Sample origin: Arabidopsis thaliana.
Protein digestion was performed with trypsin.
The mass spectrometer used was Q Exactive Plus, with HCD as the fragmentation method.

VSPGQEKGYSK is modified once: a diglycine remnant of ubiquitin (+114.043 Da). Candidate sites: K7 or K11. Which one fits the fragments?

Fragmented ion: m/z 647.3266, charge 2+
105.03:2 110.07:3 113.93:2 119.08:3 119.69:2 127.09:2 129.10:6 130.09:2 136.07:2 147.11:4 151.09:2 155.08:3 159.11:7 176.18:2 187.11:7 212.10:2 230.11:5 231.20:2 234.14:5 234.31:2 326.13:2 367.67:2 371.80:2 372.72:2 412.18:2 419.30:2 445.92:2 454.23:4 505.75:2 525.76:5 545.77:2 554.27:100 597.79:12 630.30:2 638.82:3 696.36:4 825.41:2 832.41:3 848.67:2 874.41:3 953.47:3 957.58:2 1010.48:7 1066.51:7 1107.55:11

The site is K7, and the peptide is written VSPGQEK[GG]GYSK. The evidence from y1 at 147.11, y2 at 234.14 and y4 at 454.23 fits K7 and not K11.

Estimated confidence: 99%
Peak assignments:
554.27: y9^2+
597.79: y10^2+
1107.55: y9
159.11: a2
187.11: b2
1010.48: y8
129.10: y1-H2O
234.14: y2
696.36: y5
147.11: y1
454.23: y4
638.82: precursor-NH3^2+
953.47: y7
155.08: internal-PG
545.77: y9-NH3^2+
136.07: Imm-Y
412.18: internal-PGQE
505.75: y8^2+
825.41: y6
127.09: internal-PG-CO
130.09: y1-NH3